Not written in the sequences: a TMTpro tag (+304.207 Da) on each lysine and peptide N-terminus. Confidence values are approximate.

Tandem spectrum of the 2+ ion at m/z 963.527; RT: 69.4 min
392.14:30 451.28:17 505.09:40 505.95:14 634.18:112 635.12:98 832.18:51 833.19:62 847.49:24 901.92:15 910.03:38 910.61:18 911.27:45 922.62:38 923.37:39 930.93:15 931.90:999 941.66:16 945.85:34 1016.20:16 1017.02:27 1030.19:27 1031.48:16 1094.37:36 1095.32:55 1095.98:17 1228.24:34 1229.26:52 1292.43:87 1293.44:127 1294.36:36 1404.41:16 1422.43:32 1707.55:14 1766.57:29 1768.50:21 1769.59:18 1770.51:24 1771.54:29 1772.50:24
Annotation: y7 at 1094.37; y9 +PT at 1292.43; b1 +S at 392.14; b2 +I at 505.09; b3 +E at 634.18; b5 +PT at 832.18; b6-H2O at 911.27; b8-H2O at 1095.32; b2+i at 505.95
ID: SIEPTPSPNTM[+15.9949]K (prob. 0.99)
Calculated monoisotopic mass: 1925.0425 Da
Explained intensity: 19%
Bonds covered: 4 of 11
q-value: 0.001
Precursor neutral mass: 1925.039 Da
Stretches of unproven order: P4-T5, P6-K12

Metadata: Sample origin: Bacillus phage SPO1. Conditions of this sample: material: phage-infected cell lysate; extract: soluble protein after heat treatment (PISA); multiplexed conditions: buffer control, 3′3′-cGAMP 200 µM, 3′3′-cGG 200 µM; heat gradient 48–58 °C. Protein cleavage by trypsin. Data were collected with CID fragmentation on Orbitrap Eclipse. MS2 resolution: low (0.5 m/z tolerance).